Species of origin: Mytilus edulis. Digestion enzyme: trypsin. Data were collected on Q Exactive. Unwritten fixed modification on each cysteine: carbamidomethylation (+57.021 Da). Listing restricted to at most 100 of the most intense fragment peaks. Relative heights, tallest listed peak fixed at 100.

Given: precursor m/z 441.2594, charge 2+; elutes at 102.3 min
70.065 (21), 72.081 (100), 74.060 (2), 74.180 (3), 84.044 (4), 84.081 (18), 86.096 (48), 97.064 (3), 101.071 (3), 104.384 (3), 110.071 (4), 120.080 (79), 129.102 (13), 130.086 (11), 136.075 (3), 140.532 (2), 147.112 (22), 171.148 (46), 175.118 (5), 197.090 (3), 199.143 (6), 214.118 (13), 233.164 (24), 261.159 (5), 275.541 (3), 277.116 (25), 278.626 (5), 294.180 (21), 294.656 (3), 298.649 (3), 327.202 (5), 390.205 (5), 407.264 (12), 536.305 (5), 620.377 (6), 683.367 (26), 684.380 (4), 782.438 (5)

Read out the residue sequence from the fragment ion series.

The neutral mass calculated from the precursor m/z 441.2594 and charge 2+ is 880.504 Da.

Take water plus a proton (19.018) as the start and read the y series from the C-terminus:
y1 147.112: +128.094 = K
y2 294.180: +147.068 = F
y3 407.264: +113.084 = L/I
y4 536.305: +129.041 = E
y5 683.367: +147.062 = F
y6 782.438: +99.071 = V
Remaining mass between the last y ion and MH+: 99.07 = V

Sequence matched: VVFELFK (theoretical mass 880.506 Da). The mass differences alone cannot distinguish L from I.

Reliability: 99%
Peaks accounted for: {"72.08": "V immonium", "84.04": "E-H2O immonium", "84.08": "K-NH3 immonium", "86.10": "L/I immonium", "120.08": "F immonium", "129.10": "y1-H2O", "130.09": "y1-NH3", "147.11": "y1", "171.15": "a2", "199.14": "b2", "233.16": "LF-CO internal", "261.16": "LF internal", "277.12": "FE internal", "294.18": "y2", "407.26": "y3", "536.31": "y4", "683.37": "y5", "782.44": "y6"}